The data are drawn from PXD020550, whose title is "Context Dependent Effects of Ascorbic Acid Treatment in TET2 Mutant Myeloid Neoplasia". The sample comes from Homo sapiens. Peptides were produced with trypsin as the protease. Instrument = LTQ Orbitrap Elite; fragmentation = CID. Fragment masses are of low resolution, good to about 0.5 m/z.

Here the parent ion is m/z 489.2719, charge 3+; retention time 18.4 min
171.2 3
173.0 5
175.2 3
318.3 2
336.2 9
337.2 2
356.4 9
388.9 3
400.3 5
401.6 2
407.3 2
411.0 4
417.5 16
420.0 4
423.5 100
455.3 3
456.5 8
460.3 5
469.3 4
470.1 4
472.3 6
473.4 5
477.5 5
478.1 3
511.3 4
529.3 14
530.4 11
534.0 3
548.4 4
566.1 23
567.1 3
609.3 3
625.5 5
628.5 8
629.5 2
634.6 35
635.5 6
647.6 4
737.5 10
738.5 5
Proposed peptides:
- VVHASDKTVEVKPG (0.99)
PTMs: none
Chemical formula: C64H108N18O21
Theoretical neutral mass: 1464.7936 Da
Share of listed intensity explained: 74%
Cleavages seen: 9 of 13
Source protein: Histone acetyltransferase p300 (EP300, Q09472)
Organism: Homo sapiens
Termini: one end was not made by the enzyme
Explained peaks:
mz,ion
423.5,y12 3+
634.6,y12 2+
566.1,y11 2+
417.5,y12-H2O 3+
529.3,y5
737.5,b7
336.2,b3
356.4,y7-H2O 2+ or b10 3+
628.5,y6
738.5,b7 isotope
400.3,y4
511.3,y5-H2O
469.3,b9 2+
647.6,b12 2+
171.2,a2
609.3,b6
534.0,b10 2+
407.3,b4
629.5,y6 isotope
318.3,b3-H2O